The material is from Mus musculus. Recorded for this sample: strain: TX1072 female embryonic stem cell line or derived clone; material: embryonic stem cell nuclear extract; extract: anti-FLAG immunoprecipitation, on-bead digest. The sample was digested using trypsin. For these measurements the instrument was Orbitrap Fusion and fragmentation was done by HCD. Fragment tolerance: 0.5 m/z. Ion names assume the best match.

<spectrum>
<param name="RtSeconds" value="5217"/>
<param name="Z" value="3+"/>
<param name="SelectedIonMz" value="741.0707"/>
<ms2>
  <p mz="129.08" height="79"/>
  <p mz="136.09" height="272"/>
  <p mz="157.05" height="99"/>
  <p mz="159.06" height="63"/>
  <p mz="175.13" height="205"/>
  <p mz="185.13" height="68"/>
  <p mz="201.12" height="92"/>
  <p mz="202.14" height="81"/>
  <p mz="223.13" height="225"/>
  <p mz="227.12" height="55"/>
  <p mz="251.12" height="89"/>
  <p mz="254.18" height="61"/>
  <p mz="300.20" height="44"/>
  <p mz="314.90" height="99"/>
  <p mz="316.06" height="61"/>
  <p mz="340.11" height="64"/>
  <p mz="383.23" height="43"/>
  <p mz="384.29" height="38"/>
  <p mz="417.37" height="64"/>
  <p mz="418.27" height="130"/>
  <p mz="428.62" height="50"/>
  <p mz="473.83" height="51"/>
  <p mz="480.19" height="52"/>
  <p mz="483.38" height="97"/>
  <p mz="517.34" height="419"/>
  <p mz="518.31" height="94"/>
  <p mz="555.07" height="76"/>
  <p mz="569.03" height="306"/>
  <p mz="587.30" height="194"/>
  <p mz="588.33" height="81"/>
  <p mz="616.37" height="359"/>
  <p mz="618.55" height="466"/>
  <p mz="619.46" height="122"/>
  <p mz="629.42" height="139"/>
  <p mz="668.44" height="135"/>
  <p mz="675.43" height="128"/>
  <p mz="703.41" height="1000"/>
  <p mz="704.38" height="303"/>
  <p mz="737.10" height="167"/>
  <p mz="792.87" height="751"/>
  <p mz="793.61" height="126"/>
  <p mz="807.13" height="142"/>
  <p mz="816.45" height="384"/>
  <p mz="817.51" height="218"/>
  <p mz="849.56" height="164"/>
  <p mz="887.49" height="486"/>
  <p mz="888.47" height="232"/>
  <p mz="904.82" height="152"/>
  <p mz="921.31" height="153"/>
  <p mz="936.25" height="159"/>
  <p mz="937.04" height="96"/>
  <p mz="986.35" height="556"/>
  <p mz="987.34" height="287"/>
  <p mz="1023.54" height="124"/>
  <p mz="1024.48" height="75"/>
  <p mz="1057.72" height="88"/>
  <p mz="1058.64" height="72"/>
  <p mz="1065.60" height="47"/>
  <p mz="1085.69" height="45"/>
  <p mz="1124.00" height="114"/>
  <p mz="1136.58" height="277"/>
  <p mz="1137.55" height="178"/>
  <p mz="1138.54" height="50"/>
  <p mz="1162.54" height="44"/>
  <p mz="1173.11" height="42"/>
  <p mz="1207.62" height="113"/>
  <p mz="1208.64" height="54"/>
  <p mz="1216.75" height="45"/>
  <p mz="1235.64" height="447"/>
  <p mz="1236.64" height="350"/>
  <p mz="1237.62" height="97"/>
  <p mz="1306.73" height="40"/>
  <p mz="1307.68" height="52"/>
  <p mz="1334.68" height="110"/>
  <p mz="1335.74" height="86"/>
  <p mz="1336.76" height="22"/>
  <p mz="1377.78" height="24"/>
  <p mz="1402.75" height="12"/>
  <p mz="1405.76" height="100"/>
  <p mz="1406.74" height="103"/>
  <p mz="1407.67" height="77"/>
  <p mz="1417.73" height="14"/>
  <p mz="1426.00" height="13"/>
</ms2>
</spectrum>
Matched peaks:
175.13  y1 +R
418.27  y3 +QD
517.34  y4 +V
616.37  y5 +V
703.41  y6 +S
816.45  y7 +L
887.49  y8 +A
1085.69  y10 +VV
904.82  y16^2
986.35  y17^2 +Y
251.12  b2 +SY
1023.54  b8
1136.58  b9 +L
569.03  b9^2
1235.64  b10 +V
618.55  b10^2
1334.68  b11 +V
1405.76  b12 +A
157.05  y1-H2O
223.13  a2
136.09  imm(Y)
518.31  y4 M+1
704.38  y6 M+1
817.51  y7 M+1
888.47  y8 M+1
1024.48  b8 M+1
1137.55  b9 M+1
1236.64  b10 M+1
1335.74  b11 M+1
Putative IDs:
1. SYYNLRPELVVALSVVQDR [near certain, 99%]
Modified residues: none | Precursor error: +0.0 ppm | Intensity explained: 60% | Bonds covered: 12 of 18 | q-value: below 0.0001 | Precursor neutral mass: 2220.190 Da | Residues whose order the peaks leave open: S1-Y2, N4-E8, Q17-D18